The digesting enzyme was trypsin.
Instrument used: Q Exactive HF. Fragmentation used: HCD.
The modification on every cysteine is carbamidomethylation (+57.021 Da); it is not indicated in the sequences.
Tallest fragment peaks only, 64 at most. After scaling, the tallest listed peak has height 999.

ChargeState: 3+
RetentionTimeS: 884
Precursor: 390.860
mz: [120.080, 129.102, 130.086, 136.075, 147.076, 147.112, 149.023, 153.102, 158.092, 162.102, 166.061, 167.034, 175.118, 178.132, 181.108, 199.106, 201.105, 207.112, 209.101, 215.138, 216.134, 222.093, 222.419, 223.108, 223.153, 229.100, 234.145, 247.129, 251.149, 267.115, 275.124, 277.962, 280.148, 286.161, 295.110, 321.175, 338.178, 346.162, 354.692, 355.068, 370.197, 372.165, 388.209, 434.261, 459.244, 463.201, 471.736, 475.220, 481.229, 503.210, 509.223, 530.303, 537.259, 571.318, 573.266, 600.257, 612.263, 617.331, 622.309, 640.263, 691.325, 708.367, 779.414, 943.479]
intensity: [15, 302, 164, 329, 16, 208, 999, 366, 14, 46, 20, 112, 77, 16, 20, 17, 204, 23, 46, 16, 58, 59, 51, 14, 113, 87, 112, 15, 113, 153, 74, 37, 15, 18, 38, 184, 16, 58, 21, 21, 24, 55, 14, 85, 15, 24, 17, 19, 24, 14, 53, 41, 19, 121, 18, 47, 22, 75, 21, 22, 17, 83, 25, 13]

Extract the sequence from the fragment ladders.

The precursor sits at m/z 390.860 with charge 3+, so the neutral mass is 1169.558 Da.

y ladder, starting at 19.018 for water plus a proton, read from the C-terminus:
y1 147.112: +128.094 = K
y2 234.145: +87.033 = S
y3 321.175: +87.030 = S
y4 434.261: +113.086 = L/I
y5 571.318: +137.057 = H
y6 708.367: +137.049 = H
y7 779.414: +71.047 = A
Delta (MH+ - last y): 391.15 = a gap of unknown composition

Start at 1.007 (a proton) and follow the b series from the N-terminus:
b2 229.100: +228.093 = possibly D + L/I, or E + V, or M + P, or N + N
b4 463.201: +234.101 = possibly A + Y, or F + S, or H + P
b5 600.257: +137.056 = H

b 229.100 plus y 779.414 differs from the neutral mass plus two protons by 163.06 = Y

Together the steps give <228.093>YAHHLSSK, with each open stretch written as its mass. Read L as L or I.

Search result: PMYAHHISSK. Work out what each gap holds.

228.093 Da is PM, whose residues add up to 228.093.
Its calculated mass is 1169.565 Da, and the precursor gives 1169.558.

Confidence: very high
Fragment annotation:
* 136.075 = imm. Y
* 129.102 = y1-H2O
* 147.112 = y1
* 201.105 = a2
* 321.175 = y3
* 130.086 = y1-NH3
* 571.318 = y5
* 234.145 = y2
* 229.100 = b2
* 434.261 = y4
* 708.367 = y6
* 346.162 = int AHH
* 216.134 = y2-H2O
* 372.165 = int YAH
* 509.223 = int YAHH
* 600.257 = b5
* 779.414 = y7
* 463.201 = b4
* 354.692 = y6++
* 537.259 = y9++
* 286.161 = y5++
* 471.736 = y8++
* 459.244 = int AHHI
* 388.209 = int HHI